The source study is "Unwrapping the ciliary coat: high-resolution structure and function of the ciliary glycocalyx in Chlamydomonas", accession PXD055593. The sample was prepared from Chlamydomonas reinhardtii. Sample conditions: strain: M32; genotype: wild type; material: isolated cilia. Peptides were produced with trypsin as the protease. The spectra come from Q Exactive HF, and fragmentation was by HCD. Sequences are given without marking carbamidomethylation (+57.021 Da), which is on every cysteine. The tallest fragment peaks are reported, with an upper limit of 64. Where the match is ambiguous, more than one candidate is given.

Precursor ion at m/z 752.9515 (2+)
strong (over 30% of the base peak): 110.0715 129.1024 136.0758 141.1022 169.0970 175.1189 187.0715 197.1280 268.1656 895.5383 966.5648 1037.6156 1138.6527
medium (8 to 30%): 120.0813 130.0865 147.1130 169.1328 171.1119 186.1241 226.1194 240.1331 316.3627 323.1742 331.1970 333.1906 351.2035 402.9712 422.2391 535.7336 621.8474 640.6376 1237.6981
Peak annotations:
- b_3, 268.1656
- y_9, 895.5383
- b_2, 197.1280
- y_1, 175.1189
- y_12, 1138.6527
- y_10, 966.5648
- y_11, 1037.6156
- a_2, 169.1328
- AAP internal, 240.1331
- APG internal, 226.1194
Potential peptides:
- VPAVTAAPALLTAPGR - fairly high, 90%
Mods: none; Formula: C68H117N19O19; Precursor error: +7.4 ppm; Bond coverage: 7 of 15; Protein match: Uncharacterized protein (CHLRE_04g220800v5, A0A2K3DU89); Position in protein: 239-254